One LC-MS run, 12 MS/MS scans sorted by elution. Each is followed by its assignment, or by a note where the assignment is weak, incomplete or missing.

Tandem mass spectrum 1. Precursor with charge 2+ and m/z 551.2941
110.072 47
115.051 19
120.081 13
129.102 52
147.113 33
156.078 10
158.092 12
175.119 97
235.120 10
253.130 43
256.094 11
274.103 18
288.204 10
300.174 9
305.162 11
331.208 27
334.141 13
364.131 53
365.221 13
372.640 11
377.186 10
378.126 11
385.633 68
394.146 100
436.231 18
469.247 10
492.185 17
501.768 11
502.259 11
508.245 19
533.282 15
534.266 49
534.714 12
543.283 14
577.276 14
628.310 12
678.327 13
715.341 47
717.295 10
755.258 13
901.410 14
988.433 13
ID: none found

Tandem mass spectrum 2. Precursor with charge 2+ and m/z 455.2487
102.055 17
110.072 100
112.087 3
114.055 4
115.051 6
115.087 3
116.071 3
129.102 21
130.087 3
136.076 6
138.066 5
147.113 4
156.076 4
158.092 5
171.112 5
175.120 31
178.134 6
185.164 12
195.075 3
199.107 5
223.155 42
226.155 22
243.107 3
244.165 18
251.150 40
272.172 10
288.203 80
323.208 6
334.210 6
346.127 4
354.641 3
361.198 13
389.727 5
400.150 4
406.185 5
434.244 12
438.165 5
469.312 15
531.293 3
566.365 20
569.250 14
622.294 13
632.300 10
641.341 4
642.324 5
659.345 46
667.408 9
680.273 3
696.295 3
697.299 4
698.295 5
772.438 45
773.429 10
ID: HLQQDLR (0.85); other (0.15)
PTMs: none
Calculated monoisotopic mass: 908.4828 Da
Matched intensity: 59%
Assignments:
ion	m/z
y1	175.120
y2	288.203
y4	531.293
y5	659.345
y6	772.438
b2	251.150
b5	622.294
y1-NH3	158.092
y5-H2O	641.341
y5-NH3	642.324
b3-H2O	361.198
a2	223.155
H immonium	110.072
R-NH3 immonium	112.087

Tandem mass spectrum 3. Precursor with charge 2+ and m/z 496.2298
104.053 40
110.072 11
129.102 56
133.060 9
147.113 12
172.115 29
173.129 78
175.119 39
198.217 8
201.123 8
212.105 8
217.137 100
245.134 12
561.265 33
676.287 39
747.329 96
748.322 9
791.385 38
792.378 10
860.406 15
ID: MLADQEER (0.95)
PTMs: none
Calculated monoisotopic mass: 990.4440 Da
Matched intensity: 58%
Assignments:
ion	m/z
y1	175.119
y4	561.265
y5	676.287
y6	747.329
y7	860.406
b2	245.134
a2	217.137
M immonium	104.053

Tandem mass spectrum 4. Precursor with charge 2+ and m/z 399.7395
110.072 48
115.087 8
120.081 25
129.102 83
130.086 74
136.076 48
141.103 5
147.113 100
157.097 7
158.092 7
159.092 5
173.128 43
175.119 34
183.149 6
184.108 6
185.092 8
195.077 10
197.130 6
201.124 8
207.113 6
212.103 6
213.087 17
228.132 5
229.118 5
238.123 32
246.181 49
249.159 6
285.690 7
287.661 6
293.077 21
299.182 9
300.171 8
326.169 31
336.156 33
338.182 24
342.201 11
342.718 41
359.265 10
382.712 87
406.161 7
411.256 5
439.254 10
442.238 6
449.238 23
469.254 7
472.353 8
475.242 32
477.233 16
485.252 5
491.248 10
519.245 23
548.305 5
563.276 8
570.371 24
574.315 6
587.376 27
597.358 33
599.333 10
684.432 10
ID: NPDLLVK (0.95)
PTMs: none
Calculated monoisotopic mass: 797.4647 Da
Matched intensity: 39%
Assignments:
ion	m/z
y1	147.113
y2	246.181
y3	359.265
y4	472.353
y5	587.376
y6	684.432
y6^2	342.718
b2	212.103
y1-H2O	129.102
y1-NH3	130.086
b2-NH3	195.077
a2	184.108
int(PDL)	326.169
int(DLL)	342.201
int(PDLL)	439.254

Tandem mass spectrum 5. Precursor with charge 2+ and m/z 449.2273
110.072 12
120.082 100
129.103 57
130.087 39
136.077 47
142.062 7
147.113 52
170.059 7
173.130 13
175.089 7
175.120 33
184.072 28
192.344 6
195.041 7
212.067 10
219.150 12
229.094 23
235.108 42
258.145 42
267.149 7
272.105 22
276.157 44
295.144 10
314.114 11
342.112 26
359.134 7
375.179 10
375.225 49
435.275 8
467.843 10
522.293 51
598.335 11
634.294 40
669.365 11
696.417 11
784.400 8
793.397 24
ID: NNFFVEK (0.90)
PTMs: none
Calculated monoisotopic mass: 896.4392 Da
Matched intensity: 55%
Assignments:
ion	m/z
y1	147.113
y2	276.157
y3	375.225
y4	522.293
y5	669.365
b2	229.094
y1-H2O	129.103
y1-NH3	130.087
y2-H2O	258.145
b2-NH3	212.067
b3-NH3	359.134
int(FF-CO)	267.149
int(FF)	295.144
F immonium	120.082

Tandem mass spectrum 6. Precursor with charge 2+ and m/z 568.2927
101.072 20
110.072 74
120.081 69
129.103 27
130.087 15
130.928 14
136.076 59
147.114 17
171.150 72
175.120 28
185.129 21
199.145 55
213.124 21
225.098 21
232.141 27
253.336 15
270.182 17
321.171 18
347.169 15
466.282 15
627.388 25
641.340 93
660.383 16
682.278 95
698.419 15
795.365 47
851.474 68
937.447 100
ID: unassigned

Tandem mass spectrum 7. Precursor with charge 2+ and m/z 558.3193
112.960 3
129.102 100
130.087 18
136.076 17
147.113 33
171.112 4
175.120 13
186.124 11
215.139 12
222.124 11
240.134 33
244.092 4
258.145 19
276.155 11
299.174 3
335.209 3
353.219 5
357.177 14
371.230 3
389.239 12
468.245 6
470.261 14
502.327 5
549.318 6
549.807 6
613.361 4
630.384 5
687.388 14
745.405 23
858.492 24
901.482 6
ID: EKLDQLIEK (0.99)
PTMs: none
Calculated monoisotopic mass: 1114.6234 Da
Matched intensity: 78%
Assignments:
ion	m/z
y1	147.113
y2	276.155
y3	389.239
y4	502.327
y5	630.384
y6	745.405
y7	858.492
b2	258.145
b3	371.230
y1-H2O	129.102
y1-NH3	130.087
y5-NH3	613.361
b2-H2O	240.134
b3-H2O	353.219
b4-H2O	468.245
precursor-H2O^2	549.318
precursor-NH3^2	549.807
int(DQ)	244.092
int(LDQ)	357.177
int(LDQL)	470.261

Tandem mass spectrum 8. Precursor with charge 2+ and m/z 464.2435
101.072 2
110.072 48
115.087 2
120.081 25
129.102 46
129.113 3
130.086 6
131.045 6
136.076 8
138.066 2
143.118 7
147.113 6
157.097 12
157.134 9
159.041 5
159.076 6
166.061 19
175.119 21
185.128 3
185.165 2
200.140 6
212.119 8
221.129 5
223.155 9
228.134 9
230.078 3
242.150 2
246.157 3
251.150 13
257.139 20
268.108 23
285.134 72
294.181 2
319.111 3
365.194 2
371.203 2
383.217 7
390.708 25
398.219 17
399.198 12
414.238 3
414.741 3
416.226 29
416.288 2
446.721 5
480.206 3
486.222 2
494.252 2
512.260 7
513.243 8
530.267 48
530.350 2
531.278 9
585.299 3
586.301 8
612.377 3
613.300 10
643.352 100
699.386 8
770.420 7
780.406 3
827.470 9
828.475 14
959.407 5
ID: no confident match

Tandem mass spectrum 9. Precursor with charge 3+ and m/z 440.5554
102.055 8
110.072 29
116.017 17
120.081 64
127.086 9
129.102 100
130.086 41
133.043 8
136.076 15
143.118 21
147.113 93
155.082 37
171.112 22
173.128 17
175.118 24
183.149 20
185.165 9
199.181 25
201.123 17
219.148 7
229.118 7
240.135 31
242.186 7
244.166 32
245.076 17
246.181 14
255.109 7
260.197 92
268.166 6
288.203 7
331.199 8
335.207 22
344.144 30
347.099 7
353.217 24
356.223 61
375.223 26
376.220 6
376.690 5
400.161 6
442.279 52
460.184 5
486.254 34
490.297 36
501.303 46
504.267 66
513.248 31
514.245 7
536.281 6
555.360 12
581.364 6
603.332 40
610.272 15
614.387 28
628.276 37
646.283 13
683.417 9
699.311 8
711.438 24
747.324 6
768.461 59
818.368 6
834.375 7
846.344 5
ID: no confident match

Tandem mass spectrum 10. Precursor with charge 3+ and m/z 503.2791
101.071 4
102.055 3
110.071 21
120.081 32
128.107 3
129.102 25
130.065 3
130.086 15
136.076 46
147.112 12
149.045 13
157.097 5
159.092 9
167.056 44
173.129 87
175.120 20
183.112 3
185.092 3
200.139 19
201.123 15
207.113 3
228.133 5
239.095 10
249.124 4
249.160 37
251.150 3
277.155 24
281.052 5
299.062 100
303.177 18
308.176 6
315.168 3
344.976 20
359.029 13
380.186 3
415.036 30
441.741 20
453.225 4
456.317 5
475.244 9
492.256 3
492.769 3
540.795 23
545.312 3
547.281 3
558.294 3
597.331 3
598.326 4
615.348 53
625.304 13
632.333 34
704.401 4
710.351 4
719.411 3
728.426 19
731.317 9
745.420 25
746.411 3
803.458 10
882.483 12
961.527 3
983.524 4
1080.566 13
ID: SLNIPTHITIDAGR (0.99)
PTMs: none
Calculated monoisotopic mass: 1506.8154 Da
Matched intensity: 31%
Assignments:
ion	m/z
y1	175.120
y3	303.177
y6	632.333
y7	745.420
y8	882.483
y8^2	441.741
y9	983.524
y10	1080.566
y10^2	540.795
y11^2	597.331
b2	201.123
b3	315.168
b2-H2O	183.112
a2	173.129
H immonium	110.071

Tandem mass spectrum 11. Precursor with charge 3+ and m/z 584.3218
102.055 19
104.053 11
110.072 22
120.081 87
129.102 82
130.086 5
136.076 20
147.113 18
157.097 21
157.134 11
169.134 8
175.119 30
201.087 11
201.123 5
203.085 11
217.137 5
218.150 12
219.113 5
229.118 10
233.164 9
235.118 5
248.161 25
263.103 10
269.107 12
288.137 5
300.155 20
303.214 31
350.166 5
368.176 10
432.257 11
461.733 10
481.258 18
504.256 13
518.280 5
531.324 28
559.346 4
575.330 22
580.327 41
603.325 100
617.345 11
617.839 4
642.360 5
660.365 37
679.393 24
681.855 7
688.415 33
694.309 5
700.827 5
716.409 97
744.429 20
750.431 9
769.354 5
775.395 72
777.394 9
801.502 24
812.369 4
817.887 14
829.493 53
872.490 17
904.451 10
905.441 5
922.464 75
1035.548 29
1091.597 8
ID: HMVIVVAEGAGQDLIAK (0.99)
PTMs: none
Calculated monoisotopic mass: 1749.9447 Da
Matched intensity: 24%
Assignments:
ion	m/z
y1	147.113
y2	218.150
y5	559.346
y7	744.429
y9	872.490
b2	269.107
b3	368.176
b4	481.258
b5	580.327
b6	679.393
b7	750.431
y1-H2O	129.102
y1-NH3	130.086
y2-NH3	201.123
b3-H2O	350.166
E immonium	102.055
M immonium	104.053
H immonium	110.072

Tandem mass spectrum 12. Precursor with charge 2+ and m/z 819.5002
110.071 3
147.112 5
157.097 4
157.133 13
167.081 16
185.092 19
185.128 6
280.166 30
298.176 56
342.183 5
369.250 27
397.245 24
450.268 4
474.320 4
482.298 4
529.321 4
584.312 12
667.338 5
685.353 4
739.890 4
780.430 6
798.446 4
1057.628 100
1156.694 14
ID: ALPSLVPMLLETLLK (0.85); other (0.15)
PTMs: none
Calculated monoisotopic mass: 1636.9838 Da
Matched intensity: 75%
Assignments:
ion	m/z
y1	147.112
y4	474.320
y9	1057.628
y9^2	529.321
y10	1156.694
b2	185.128
b5	482.298
a2	157.133
int(LPS-H2O)	280.166
int(LPS)	298.176
int(PML)	342.183
int(PSLV)	397.245
int(PMLLE)	584.312
int(PMLLET)	685.353

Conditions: The proteins had been digested by trypsin. These spectra were measured on Q Exactive.